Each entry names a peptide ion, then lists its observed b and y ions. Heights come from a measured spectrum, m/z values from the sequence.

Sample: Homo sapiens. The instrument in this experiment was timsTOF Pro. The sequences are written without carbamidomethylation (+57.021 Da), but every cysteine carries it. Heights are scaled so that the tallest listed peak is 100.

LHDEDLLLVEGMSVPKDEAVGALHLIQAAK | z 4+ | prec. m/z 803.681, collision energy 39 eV
#1 peak 251.15 I=52 (b2)
#2 peak 366.18 I=33 (b3)
#3 peak 417.25 I=47 (y4)
#4 peak 418.71 I=36 (b7^2)
#5 peak 447.28 I=70 (y8^2)
#6 peak 475.25 I=92 (b8^2)
#7 peak 495.22 I=49 (b4)
#8 peak 511.31 I=63 (y10^2)
#9 peak 524.79 I=81 (b9^2)
#10 peak 530.33 I=26 (y5)
#11 peak 589.31 I=57 (b10^2)
#12 peak 610.25 I=40 (b5)
#13 peak 617.82 I=49 (b11^2)
#14 peak 643.41 I=59 (y6)
#15 peak 723.33 I=36 (b6)
#16 peak 780.47 I=33 (y7)
#17 peak 782.45 I=67 (y15^2)
#18 peak 830.97 I=54 (y16^2)
#19 peak 836.41 I=96 (b7)
#20 peak 949.50 I=36 (b8)
#21 peak 964.59 I=34 (y9)
#22 peak 989.54 I=48 (y19^2)
#23 peak 1018.05 I=48 (y20^2)
#24 peak 1021.62 I=37 (y10)
#25 peak 1048.57 I=36 (b9)
#26 peak 1082.58 I=45 (y21^2)
#27 peak 1120.68 I=40 (y11)
#28 peak 1132.11 I=34 (y22^2)
#29 peak 1160.08 I=78 (b22^2)
#30 peak 1188.65 I=100 (y23^2)
#31 peak 1234.63 I=43 (b11)
#32 peak 1320.76 I=56 (y13)

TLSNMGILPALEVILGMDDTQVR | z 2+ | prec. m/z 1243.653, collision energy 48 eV
#1 peak 547.25 I=69 (b5)
#2 peak 604.28 I=47 (b6)
#3 peak 717.36 I=52 (b7)
#4 peak 830.44 I=100 (b8)
#5 peak 864.39 I=63 (y7)
#6 peak 921.41 I=56 (y8)
#7 peak 1034.49 I=58 (y9)
#8 peak 1111.62 I=48 (b11)
#9 peak 1147.58 I=58 (y10)
#10 peak 1559.81 I=8 (y14)

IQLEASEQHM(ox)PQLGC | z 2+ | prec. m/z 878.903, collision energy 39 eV
#1 peak 242.15 I=93 (b2)
#2 peak 484.28 I=100 (b4)
#3 peak 555.31 I=68 (b5)
#4 peak 899.45 I=100 (b8)
#5 peak 1202.49 I=48 (y10)

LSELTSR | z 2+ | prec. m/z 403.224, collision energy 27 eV
#1 peak 330.17 I=47 (b3)
#2 peak 363.20 I=34 (y3)
#3 peak 476.28 I=100 (y4)
#4 peak 605.33 I=76 (y5)
#5 peak 692.36 I=62 (y6)

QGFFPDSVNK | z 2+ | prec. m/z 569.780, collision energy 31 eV
#1 peak 333.16 I=34 (b3)
#2 peak 447.26 I=73 (y4)
#3 peak 562.28 I=52 (y5)
#4 peak 577.28 I=41 (b5)
#5 peak 659.34 I=100 (y6)
#6 peak 779.34 I=17 (b7)
#7 peak 806.40 I=84 (y7)
#8 peak 953.47 I=30 (y8)
#9 peak 1010.49 I=14 (y9)

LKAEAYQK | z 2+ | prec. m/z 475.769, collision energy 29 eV
#1 peak 275.17 I=75 (y2)
#2 peak 313.22 I=69 (b3)
#3 peak 438.23 I=73 (y3)
#4 peak 509.27 I=80 (y4)
#5 peak 513.30 I=100 (b5)
#6 peak 638.31 I=95 (y5)
#7 peak 709.35 I=80 (y6)
#8 peak 837.45 I=72 (y7)

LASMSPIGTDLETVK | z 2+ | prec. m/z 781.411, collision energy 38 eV
#1 peak 246.18 I=53 (y2)
#2 peak 272.16 I=39 (b3)
#3 peak 490.23 I=33 (b5)
#4 peak 587.29 I=42 (b6)
#5 peak 589.36 I=27 (y5)
#6 peak 700.37 I=32 (b7)
#7 peak 704.38 I=38 (y6)
#8 peak 805.43 I=22 (y7)
#9 peak 862.45 I=59 (y8)
#10 peak 975.54 I=34 (y9)
#11 peak 1072.59 I=100 (y10)
#12 peak 1159.62 I=20 (y11)
#13 peak 1215.59 I=40 (b12)
#14 peak 1290.66 I=18 (y12)
#15 peak 1448.73 I=8 (y14)

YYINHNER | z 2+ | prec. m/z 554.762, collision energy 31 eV
#1 peak 304.16 I=52 (y2)
#2 peak 327.13 I=100 (b2)
#3 peak 418.20 I=35 (y3)
#4 peak 440.22 I=33 (b3)
#5 peak 554.26 I=47 (b4)
#6 peak 555.26 I=42 (y4)
#7 peak 669.31 I=29 (y5)
#8 peak 782.39 I=37 (y6)
#9 peak 945.45 I=27 (y7)

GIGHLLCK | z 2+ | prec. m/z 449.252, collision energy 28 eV
#1 peak 307.14 I=72 (y2)
#2 peak 365.19 I=61 (b4)
#3 peak 420.23 I=49 (y3)
#4 peak 478.28 I=40 (b5)
#5 peak 533.31 I=95 (y4)
#6 peak 591.36 I=50 (b6)
#7 peak 670.37 I=100 (y5)
#8 peak 727.39 I=55 (y6)
#9 peak 751.39 I=70 (b7)